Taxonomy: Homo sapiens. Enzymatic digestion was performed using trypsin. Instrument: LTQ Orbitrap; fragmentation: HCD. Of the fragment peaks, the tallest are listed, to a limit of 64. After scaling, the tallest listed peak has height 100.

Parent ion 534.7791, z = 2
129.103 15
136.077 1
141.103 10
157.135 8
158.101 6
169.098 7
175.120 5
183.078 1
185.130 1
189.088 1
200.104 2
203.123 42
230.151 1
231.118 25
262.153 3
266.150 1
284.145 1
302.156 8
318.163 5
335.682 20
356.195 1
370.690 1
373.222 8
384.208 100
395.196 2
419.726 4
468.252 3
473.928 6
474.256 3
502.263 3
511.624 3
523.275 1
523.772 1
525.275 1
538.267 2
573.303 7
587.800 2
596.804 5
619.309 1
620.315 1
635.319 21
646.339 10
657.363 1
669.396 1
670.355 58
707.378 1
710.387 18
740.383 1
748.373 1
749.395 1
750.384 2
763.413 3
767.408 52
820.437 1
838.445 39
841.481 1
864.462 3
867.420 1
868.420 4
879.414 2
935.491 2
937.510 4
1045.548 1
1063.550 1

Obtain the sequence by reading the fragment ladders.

Precursor: m/z 534.7791; charge: 2+; neutral mass: 1067.544 Da.

y series from the C-terminal end, starting value H2O + H+ (19.018):
y1 175.120: +156.102 = R
y3 373.222: +198.102 = a gap that could be P + T
y4 502.263: +129.041 = E
y5 573.303: +71.040 = A
y6 670.355: +97.052 = P
y7 767.408: +97.053 = P
y8 838.445: +71.037 = A
y9 937.510: +99.065 = V
Remainder from the last y ion to MH+: 131.04 = M

With a proton (1.007) as the starting point, the b ladder from the N-terminus reads:
b2 231.118: +230.111 = a gap that could be M + V
b3 302.156: +71.038 = A

These singly charged ions give only part of the sequence: MVAPPAE[198.102 Da]R.

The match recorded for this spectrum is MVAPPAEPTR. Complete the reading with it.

Gap 198.102 -> PT (198.100)
Peptide mass: 1067.543 Da (calculated).

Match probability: 99%
Ions assigned: 141.103 -> int AP-CO; 169.098 -> int AP; 175.120 -> y1; 203.123 -> a2; 231.118 -> b2; 266.150 -> int APP; 284.145 -> b3-H2O; 302.156 -> b3; 335.682 -> y6 2+; 356.195 -> y3-NH3; 373.222 -> y3; 384.208 -> y7 2+; 395.196 -> int PPAE; 419.726 -> y8 2+; 502.263 -> y4; 573.303 -> y5; 670.355 -> y6; 749.395 -> y7-H2O; 750.384 -> y7-NH3; 767.408 -> y7; 820.437 -> y8-H2O; 838.445 -> y8; 937.510 -> y9